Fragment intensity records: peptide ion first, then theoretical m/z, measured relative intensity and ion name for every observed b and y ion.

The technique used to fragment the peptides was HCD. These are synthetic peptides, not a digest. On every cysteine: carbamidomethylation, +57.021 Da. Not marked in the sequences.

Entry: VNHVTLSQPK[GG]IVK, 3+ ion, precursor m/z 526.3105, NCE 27
147.113 8 y1
214.119 2 b2
246.181 5 y2
276.150 1 b5++
332.692 3 b6++
349.732 32 y5++
351.178 7 b3
359.265 3 y3
376.208 5 b7++
440.238 3 b8++
450.246 8 b4
551.294 13 b5
664.378 15 b6
666.375 2 b11++
682.406 3 y11++
698.456 100 y5
751.410 12 b7
826.515 3 y6
879.468 6 b8
913.547 5 y7

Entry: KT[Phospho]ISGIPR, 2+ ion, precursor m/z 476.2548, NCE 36
175.119 10 y1
272.172 20 y2
310.116 6 b2
385.256 2 y3
442.277 13 y4
529.309 56 y5
642.393 100 y6

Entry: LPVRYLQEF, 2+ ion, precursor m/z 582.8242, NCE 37
166.086 100 y1
211.144 19 b2
295.129 4 y2
315.192 14 b5++
466.314 23 b4
629.377 56 b5
742.461 45 b6
855.436 20 y6
870.520 56 b7
954.504 43 y7
999.562 28 b8
1051.557 71 y8

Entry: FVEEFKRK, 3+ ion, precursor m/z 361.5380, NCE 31
147.113 21 y1
216.158 2 y3++
247.144 10 b2
289.692 38 y4++
303.214 32 y2
354.214 19 y5++
376.187 3 b3
418.735 84 y6++
431.309 33 y3
468.269 100 y7++
578.377 60 y4
707.420 65 y5
836.462 35 y6

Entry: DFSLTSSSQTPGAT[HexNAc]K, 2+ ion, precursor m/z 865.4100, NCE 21
147.113 11 y1
263.103 11 b2
350.135 22 b3
463.219 22 b4
564.266 53 b5
634.304 3 y11++
651.298 20 b6
734.362 3 y13++
738.330 13 b7
825.362 5 b8
953.421 21 b9
1054.469 100 b10
1267.601 16 y11
1279.580 23 b13

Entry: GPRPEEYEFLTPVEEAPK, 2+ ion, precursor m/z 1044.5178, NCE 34
147.113 17 y1
244.166 100 y2
311.183 9 b3
315.203 26 y3
444.245 11 y4
537.278 6 b5
553.251 11 b9++
573.288 10 y5
609.793 5 b10++
660.317 10 b11++
666.321 9 b6
708.843 2 b12++
758.378 2 b13++
769.409 19 y7
822.899 2 b14++
829.384 3 b7
870.457 5 y8
958.427 17 b8
983.541 2 y9
1105.495 15 b9
1130.609 2 y10
1218.579 17 b10
1319.627 38 b11
1515.748 4 b13
1644.790 7 b14
1773.833 13 b15
1844.870 14 b16